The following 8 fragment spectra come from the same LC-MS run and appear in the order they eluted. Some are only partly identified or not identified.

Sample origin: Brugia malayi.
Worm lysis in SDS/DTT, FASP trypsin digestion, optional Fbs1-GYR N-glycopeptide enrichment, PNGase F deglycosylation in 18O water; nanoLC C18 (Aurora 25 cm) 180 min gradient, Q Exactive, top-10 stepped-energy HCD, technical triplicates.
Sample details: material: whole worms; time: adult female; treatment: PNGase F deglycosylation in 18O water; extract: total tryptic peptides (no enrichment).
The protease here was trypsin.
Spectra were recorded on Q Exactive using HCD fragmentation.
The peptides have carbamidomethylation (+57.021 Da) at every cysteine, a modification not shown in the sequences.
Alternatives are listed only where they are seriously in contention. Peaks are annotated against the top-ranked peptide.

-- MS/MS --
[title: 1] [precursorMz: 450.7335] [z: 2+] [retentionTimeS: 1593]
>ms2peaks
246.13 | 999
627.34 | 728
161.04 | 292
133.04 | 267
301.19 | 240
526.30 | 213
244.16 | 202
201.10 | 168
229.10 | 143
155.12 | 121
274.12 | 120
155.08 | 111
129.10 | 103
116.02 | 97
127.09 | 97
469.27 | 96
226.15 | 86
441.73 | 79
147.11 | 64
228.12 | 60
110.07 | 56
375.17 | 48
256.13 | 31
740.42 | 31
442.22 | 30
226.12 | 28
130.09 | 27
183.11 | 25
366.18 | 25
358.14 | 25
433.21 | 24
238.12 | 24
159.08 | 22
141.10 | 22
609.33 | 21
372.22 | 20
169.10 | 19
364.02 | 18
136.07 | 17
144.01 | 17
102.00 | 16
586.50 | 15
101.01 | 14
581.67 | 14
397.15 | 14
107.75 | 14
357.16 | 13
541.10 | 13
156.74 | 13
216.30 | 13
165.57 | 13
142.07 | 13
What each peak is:
147.11 y1 +K
244.16 y2 +P
301.19 y3 +G
372.22 y4 +A
469.27 y5 +P
526.30 y6 +G
627.34 y7 +T
740.42 y8 +I
274.12 b2 +CI
375.17 b3 +T
129.10 y1-H2O
130.09 y1-NH3
226.15 y2-H2O
609.33 y7-H2O
357.16 b3-H2O
133.04 a1
246.13 a2
441.73 precursor-H2O 2+
442.22 precursor-NH3 2+
127.09 int. GP-CO
141.10 int. PA-CO
155.08 int. GP
159.08 int. TG
169.10 int. PA
226.12 int. GPA
238.12 int. TGP-H2O
256.13 int. TGP
Best hit: CITGPAGPK
Reliability: very strong, 99%
Backbone bonds with an ion: 8 of 8; Cleavage: one end was not made by the enzyme

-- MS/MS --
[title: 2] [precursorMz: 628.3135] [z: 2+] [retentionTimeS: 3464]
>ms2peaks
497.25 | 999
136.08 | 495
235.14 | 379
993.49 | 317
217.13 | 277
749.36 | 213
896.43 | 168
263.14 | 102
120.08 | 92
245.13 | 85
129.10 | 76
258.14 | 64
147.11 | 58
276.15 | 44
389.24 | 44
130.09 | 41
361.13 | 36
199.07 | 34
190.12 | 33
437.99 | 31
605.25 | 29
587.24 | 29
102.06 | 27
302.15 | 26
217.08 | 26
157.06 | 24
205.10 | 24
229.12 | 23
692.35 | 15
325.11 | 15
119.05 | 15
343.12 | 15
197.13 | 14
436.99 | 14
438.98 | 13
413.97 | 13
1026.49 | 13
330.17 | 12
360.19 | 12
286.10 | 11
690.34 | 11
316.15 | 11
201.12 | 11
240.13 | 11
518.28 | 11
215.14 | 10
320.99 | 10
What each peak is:
147.11 y1 +K
276.15 y2 +E
389.24 y3 +I
518.28 y4 +E
692.35 y6 +SS
749.36 y7 +G
896.43 y8 +F
993.49 y9 +P
497.25 y9 2+
263.14 b2 +YV
360.19 b3 +P
129.10 y1-H2O
130.09 y1-NH3
258.14 y2-H2O
245.13 b2-H2O
235.14 a2
197.13 int. VP
199.07 int. SE-H2O
205.10 int. FG
217.08 int. SE
302.15 int. PFG
330.17 int. SEI
361.13 int. GSSE
605.25 int. PFGSSE
102.06 immonium E
120.08 immonium F
136.08 immonium Y
Best hit: YVPFGSSEIEK
Reliability: very strong, 99%
Backbone bonds with an ion: 8 of 10; Cleavage: one end was not made by the enzyme

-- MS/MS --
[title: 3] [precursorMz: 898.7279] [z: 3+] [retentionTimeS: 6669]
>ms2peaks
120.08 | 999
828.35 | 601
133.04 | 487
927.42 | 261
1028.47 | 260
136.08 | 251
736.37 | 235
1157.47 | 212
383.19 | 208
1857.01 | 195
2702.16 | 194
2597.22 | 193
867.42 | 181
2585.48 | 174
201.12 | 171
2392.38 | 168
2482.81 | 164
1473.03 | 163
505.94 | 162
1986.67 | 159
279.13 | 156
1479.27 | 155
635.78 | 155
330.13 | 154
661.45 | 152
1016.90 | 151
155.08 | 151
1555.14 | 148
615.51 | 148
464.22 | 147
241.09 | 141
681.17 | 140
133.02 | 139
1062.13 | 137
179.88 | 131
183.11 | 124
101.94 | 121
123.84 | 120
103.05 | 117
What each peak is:
736.37 y6
1028.47 y8 +YE
828.35 b8
927.42 b9 +V
1157.47 b11 +DD
330.13 int. VDD
383.19 int. PGID
120.08 immonium F
133.04 immonium C(cam)
136.08 immonium Y
Best hit: VPGIDDCAVDDLSCFYEANTQFR with an M+2 precursor
Reliability: weak, 60%

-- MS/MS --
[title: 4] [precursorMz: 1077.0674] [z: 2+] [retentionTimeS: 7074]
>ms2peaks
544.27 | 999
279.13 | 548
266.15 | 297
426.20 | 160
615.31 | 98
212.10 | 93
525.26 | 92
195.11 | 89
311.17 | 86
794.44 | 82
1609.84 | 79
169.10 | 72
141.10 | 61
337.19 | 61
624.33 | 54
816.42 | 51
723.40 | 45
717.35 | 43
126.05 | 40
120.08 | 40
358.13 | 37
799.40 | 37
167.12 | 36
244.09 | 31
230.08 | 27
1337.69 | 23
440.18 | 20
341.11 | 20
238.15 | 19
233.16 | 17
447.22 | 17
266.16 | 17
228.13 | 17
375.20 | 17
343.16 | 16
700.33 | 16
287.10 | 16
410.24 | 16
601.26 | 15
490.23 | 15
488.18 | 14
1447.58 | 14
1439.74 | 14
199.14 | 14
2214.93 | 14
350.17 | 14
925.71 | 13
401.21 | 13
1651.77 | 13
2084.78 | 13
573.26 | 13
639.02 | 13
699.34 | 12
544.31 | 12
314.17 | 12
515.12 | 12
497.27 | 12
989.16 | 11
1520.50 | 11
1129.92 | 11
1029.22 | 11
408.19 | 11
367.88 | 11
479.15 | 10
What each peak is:
279.13 y2 +PY
350.17 y3 +A
447.22 y4 +P
544.27 y5 +P
615.31 y6 +A
1337.69 y13
375.20 b3 +FLN
490.23 b4 +D
717.35 b7 +GAV
816.42 b8 +V
1439.74 b14
1609.84 b16 +VA
601.26 b6-NH3
699.34 b7-H2O
700.33 b7-NH3
799.40 b8-NH3
233.16 a2
141.10 int. AP-CO
167.12 int. PP-CO
169.10 int. AP
195.11 int. PP
199.14 int. VV
212.10 int. PN
228.13 int. LN
230.08 int. ND
244.09 int. DGA
266.15 int. APP
287.10 int. NDG
311.17 int. VPN
314.17 int. VDV
337.19 int. APPA
343.16 int. LND
358.13 int. NDGA
410.24 int. VVPN
426.20 int. PNVD
525.26 int. PNVDV
624.33 int. PNVDVV
120.08 immonium F
Best hit: FLNDGAVVPNVDVVVAPPAPY
Reliability: very strong, 99%
Backbone bonds with an ion: 10 of 20; Cleavage: one end was not made by the enzyme

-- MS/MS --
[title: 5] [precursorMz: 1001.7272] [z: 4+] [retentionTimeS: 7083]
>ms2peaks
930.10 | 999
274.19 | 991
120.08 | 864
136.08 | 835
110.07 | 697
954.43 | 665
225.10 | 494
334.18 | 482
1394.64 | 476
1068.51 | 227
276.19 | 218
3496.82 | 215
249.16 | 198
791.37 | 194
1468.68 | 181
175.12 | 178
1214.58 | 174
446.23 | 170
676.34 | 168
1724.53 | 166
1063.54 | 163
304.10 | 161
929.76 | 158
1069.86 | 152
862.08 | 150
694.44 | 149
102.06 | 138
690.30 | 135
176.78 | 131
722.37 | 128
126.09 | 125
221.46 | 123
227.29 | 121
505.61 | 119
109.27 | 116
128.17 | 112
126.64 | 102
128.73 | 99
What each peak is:
175.12 y1 +R
274.19 y2 +V
446.23 y4 +GD
676.34 y6 +VM
791.37 y7 +D
954.43 y8 +Y
1214.58 y10 +FL
334.18 b3 +IYG
929.76 b25 3+
249.16 a2
225.10 int. SH
304.10 int. MGD
102.06 immonium E
110.07 immonium H
120.08 immonium F
136.08 immonium Y
930.10 b25 3+ iso1
Best hit: IYGILSHSEPLLESHLSSCYGEENAFLYDVMGDVR with an M+3 precursor
Reliability: weak, 60%

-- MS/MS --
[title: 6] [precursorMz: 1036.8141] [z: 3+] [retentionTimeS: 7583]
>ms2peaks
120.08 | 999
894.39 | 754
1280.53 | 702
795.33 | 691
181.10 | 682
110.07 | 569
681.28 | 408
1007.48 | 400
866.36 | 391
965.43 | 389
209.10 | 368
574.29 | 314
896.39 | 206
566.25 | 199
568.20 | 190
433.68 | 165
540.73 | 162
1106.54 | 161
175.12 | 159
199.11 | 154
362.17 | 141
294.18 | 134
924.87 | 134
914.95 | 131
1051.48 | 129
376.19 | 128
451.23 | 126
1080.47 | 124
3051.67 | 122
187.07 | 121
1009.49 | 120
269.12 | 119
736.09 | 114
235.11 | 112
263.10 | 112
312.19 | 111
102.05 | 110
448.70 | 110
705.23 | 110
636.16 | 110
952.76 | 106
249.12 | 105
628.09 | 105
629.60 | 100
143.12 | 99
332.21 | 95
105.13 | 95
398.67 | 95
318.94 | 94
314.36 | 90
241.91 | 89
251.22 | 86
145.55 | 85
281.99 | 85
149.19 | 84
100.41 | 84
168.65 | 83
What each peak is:
175.12 y1 +R
451.23 y3 +FE
566.25 y4 +D
894.39 y7 +VND
1007.48 y8 +I
1106.54 y9 +V
209.10 b2 +HA
568.20 b5 +EDD
681.28 b6 +L
795.33 b7 +N
866.36 b8 +A
433.68 b8 2+
965.43 b9 +V
1080.47 b10 +D
540.73 b10 2+
1280.53 b12 +AE
181.10 int. PT-H2O
187.07 int. DA
199.11 int. PT
235.11 int. FD-CO
263.10 int. FD
294.18 int. PTL-H2O
312.19 int. PTL
362.17 int. DFV
376.19 int. LFD
574.29 int. PTLFD
102.05 immonium E
110.07 immonium H
120.08 immonium F
Best hit: HAEDDLNAVDAEPTLFDFVIVNDDFER with an M+2 precursor
Reliability: very strong, 99%
Backbone bonds with an ion: 14 of 26

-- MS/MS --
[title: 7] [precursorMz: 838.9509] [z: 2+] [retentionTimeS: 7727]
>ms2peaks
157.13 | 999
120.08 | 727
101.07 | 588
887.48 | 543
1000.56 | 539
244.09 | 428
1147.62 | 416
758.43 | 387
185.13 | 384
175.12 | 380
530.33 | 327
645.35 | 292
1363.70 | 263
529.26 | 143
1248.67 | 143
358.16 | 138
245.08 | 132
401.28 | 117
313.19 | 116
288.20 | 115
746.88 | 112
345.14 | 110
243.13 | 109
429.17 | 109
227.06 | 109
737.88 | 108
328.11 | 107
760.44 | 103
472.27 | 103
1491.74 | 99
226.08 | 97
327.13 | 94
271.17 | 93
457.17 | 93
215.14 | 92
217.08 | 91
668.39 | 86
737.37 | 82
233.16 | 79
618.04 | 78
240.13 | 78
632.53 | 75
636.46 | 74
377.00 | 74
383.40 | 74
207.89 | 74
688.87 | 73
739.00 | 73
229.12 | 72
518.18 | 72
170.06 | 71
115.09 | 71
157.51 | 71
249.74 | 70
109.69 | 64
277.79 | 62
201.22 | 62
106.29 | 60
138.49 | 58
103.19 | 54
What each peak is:
175.12 y1 +R
288.20 y2 +L
401.28 y3 +L
530.33 y4 +E
645.35 y5 +D
758.43 y6 +L
887.48 y7 +E
1000.56 y8 +L
1147.62 y9 +F
1248.67 y10 +T
1363.70 y11 +D
185.13 b2 +AI
313.19 b3 +Q
529.26 b5 +DT
271.17 y2-NH3
737.37 y12-H2O 2+
157.13 a2
215.14 int. LE-CO
217.08 int. DT
227.06 int. DE-H2O
229.12 int. LD
243.13 int. LE
244.09 int. QD
245.08 int. DE
327.13 int. QDT-H2O
345.14 int. QDT
358.16 int. ELD
101.07 immonium Q
120.08 immonium F
737.88 y12-H2O 2+ iso1
Best hit: AIQDTFLELDELLR with an M+1 precursor
Reliability: very strong, 99%
Backbone bonds with an ion: 12 of 13

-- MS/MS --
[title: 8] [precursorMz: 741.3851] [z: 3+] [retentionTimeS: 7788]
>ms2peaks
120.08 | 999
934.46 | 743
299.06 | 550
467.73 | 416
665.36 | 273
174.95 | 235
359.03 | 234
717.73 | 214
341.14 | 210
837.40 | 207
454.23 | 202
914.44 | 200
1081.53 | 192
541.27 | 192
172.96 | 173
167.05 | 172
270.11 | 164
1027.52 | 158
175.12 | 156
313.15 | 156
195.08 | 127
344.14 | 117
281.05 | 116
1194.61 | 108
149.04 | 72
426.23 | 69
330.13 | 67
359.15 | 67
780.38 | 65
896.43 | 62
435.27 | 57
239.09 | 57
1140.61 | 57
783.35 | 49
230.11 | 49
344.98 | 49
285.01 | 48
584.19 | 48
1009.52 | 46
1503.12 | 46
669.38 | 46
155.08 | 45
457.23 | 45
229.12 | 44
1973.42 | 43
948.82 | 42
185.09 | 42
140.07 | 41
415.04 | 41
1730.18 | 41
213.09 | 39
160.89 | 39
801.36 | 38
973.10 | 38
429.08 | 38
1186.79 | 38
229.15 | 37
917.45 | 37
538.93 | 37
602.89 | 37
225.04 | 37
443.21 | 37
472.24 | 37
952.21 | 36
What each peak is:
175.12 y1 +R
435.27 y3 +FL
665.36 y5 +TE
780.38 y6 +D
837.40 y7 +G
934.46 y8 +P
467.73 y8 2+
1081.53 y9 +F
541.27 y9 2+
1194.61 y10 +I
359.15 b4
472.24 b5 +I
801.36 b8 +VDD
914.44 b9 +L
1027.52 b10 +I
1140.61 b11 +I
213.09 b2-H2O
270.11 b3-H2O
341.14 b4-H2O
454.23 b5-H2O
783.35 b8-H2O
896.43 b9-H2O
1009.52 b10-H2O
155.08 int. PG
229.12 int. DL
230.11 int. TGA
330.13 int. VDD
344.14 int. DDL
443.21 int. IVDD
457.23 int. DDLI
120.08 immonium F
Best hit: ETGAIVDDLIIFPGDTEFLR with an M+1 precursor
Reliability: very strong, 99%
Backbone bonds with an ion: 12 of 19